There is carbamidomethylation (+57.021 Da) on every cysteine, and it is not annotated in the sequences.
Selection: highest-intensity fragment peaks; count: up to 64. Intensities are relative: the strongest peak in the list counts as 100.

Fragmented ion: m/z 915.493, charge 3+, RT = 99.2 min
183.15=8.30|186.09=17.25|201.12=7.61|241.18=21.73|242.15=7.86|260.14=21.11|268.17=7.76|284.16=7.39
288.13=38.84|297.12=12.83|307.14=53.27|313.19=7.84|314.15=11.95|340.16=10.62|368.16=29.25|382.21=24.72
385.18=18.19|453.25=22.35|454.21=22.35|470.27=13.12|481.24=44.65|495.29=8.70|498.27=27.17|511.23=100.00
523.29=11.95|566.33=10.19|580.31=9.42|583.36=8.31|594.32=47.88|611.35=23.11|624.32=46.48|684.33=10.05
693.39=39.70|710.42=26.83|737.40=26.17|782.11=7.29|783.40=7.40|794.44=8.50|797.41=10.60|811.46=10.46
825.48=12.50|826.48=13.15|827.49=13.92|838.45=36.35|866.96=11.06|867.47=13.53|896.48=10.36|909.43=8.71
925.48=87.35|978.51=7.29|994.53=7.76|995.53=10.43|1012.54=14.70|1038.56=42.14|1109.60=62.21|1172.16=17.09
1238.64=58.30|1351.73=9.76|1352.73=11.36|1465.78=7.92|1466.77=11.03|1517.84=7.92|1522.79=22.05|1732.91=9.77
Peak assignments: y2 = 307.14 | y3 = 454.21 | y4 = 511.23 | y5 = 624.32 | y6 = 737.40 | y7 = 838.45 | y8 = 925.48 | y9 = 1038.56 | y11 = 1238.64 | y12 = 1351.73 | y13 = 1465.78 | y14 = 1522.79 | y16 = 1732.91 | y16++ = 866.96 | b2 = 186.09 | b4 = 314.15 | b5 = 385.18 | b6 = 498.27 | b7 = 611.35 | b8 = 710.42 | b9 = 811.46 | b11 = 1012.54 | b12 = 1109.60 | b4-NH3 = 297.12 | b5-NH3 = 368.16 | b6-NH3 = 481.24 | b7-NH3 = 594.32 | b8-NH3 = 693.39 | b9-NH3 = 794.44 | b11-H2O = 994.53 | a6 = 470.27 | a7 = 583.36 | int. VT = 201.12 | int. GAL = 242.15 | int. PLG = 268.17 | int. AGAL = 313.19 | int. NPLG = 382.21 | int. PLGNL = 495.29 | y16++ isotope = 867.47 | y12 isotope = 1352.73 | y13 isotope = 1466.77
Peptide: ANAGALLVTSNPLGNLEALSTLIGFCK
Assignment confidence: 98%
Chemical formula: C121H202N32O38S | Theoretical neutral mass: 2743.4579 Da | Protein's organism: Drosophila melanogaster | Observed mass: 2743.457 Da

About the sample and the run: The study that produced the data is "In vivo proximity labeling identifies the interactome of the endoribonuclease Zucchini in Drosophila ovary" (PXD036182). Species sampled: Drosophila melanogaster. The sample: material: ovary; genotype: transgenic Zucchini-TurboID; treatment: bait: Zucchini-TurboID; extract: streptavidin-enriched biotinylated peptides. Enzymatic digestion was performed using trypsin. Note that the data were acquired on Orbitrap Eclipse with HCD fragmentation.